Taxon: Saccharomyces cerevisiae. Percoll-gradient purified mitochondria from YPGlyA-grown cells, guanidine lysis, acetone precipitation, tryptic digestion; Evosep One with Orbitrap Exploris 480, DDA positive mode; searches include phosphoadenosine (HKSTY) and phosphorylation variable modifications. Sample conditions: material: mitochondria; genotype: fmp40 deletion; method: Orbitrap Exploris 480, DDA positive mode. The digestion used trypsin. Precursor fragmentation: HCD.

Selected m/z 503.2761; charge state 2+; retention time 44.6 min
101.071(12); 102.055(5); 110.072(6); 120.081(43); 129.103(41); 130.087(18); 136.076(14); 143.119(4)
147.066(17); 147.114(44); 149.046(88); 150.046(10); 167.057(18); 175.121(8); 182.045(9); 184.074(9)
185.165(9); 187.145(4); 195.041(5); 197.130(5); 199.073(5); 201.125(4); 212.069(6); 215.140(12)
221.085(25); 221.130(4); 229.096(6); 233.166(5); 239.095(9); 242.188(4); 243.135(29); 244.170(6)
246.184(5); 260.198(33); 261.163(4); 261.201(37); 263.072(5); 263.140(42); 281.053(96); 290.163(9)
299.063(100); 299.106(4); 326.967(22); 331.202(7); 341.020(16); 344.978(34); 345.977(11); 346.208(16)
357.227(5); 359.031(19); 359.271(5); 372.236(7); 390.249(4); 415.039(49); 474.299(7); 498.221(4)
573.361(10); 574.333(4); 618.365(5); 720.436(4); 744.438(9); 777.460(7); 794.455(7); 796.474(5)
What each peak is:
- y1, 147.114
- y2, 246.184
- y3, 359.271
- y4, 474.299
- y5, 573.361
- y6, 720.436
- y7, 777.460
- b2, 229.096
- y1-H2O, 129.103
- y1-NH3, 130.087
- b2-NH3, 212.069
- imm F, 120.081
Call: NNGFVDLVK
Conf.: 90%
Alternative assignments: none found
Formula: C45H72N12O14
Calculated mass: 1004.5291 Da
Mass error: +8.5 ppm
Matched intensity: 18%
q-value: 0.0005
Protein: Mitochondrial import inner membrane translocase subunit TIM18 (TIM18, Q08749)
Protein positions: 168-176
Precursor neutral mass: 1004.538 Da
Stretches of unproven order: none